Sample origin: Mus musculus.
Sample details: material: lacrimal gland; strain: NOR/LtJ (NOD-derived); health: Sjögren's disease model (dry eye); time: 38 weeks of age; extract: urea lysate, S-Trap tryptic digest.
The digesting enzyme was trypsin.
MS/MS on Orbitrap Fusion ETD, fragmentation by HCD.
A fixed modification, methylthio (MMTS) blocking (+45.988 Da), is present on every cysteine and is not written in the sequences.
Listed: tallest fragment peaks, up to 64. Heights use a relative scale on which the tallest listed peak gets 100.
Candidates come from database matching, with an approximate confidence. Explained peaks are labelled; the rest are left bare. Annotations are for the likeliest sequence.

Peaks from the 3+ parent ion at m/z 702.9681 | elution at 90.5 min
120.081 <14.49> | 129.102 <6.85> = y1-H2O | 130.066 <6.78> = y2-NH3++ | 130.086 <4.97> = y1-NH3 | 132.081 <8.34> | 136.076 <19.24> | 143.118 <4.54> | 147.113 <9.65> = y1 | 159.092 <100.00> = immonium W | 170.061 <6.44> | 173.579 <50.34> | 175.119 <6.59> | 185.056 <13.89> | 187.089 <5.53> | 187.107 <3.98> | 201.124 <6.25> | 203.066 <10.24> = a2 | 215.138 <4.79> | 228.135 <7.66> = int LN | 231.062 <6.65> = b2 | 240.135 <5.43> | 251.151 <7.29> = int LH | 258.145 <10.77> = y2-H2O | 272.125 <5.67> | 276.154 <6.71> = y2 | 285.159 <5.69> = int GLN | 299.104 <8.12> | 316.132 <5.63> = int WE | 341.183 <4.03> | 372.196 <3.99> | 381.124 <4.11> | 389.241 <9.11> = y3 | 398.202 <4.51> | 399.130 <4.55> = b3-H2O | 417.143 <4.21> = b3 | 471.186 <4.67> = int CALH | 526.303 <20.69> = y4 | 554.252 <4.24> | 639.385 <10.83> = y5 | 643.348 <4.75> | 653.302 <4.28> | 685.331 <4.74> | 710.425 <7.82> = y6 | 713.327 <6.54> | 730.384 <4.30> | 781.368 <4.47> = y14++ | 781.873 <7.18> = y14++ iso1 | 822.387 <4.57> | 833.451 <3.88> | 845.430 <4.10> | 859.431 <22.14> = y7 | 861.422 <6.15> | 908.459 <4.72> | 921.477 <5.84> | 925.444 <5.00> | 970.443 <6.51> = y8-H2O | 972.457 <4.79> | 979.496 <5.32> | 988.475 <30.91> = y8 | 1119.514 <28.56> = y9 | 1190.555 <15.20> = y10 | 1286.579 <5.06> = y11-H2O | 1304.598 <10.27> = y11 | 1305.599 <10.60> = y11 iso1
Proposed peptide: DDWESGLNAMECALHLEK - near certain, 99%
Chemical formula: C88H135N23O31S3 | Matched intensity: 61% | Bonds covered: 14 of 17 | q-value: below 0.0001 | From protein: Ferritin heavy chain (Fth1, P09528)